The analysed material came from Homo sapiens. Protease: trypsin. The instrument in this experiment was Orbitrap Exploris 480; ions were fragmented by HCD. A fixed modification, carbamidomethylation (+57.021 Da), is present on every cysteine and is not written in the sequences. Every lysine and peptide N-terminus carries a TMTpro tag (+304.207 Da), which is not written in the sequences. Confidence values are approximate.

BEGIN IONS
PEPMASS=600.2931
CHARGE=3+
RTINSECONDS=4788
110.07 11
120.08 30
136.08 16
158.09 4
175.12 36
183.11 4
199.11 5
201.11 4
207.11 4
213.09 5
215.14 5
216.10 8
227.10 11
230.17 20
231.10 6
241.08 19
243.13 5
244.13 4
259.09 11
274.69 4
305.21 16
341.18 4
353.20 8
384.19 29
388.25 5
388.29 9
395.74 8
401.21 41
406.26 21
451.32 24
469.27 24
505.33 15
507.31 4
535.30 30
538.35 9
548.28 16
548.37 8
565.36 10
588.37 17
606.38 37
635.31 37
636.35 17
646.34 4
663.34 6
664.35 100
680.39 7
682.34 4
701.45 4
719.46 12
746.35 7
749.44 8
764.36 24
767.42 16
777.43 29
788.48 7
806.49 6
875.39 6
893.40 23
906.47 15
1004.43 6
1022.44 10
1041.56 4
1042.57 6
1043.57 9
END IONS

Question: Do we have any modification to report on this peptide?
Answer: No, nothing to report.

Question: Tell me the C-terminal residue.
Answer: Residue: arginine (R).

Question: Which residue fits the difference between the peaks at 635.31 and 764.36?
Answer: For a gap of 129.05, the match is glutamate (E), with residue mass 129.04.

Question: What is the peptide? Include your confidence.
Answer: TEELEEESFPER (prob. 99%)

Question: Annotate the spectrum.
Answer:
175.12,y1
401.21,y3
201.11,y3^2
548.28,y4
635.31,y5
764.36,y6
893.40,y7
1022.44,y8
406.26,b1
535.30,b2
664.35,b3
777.43,b4
906.47,b5
158.09,y1-17
384.19,y3-17
746.35,y6-18
875.39,y7-18
1004.43,y8-18
646.34,b3-18
507.31,a2
636.35,a3
749.44,a4
199.11,int PE-28
215.14,int EL-28
227.10,int PE
231.10,int EE-28
241.08,int EE-18
243.13,int EL
259.09,int EE
120.08,F immonium
305.21,whole tag
Likely also present: TVTISQVSDNK, charge 3, m/z 600.68; its peaks: y1 451.32, b2 505.33, y2 565.36, b3 606.38, y3 680.39, b4 719.46, y4 767.42, b5 806.49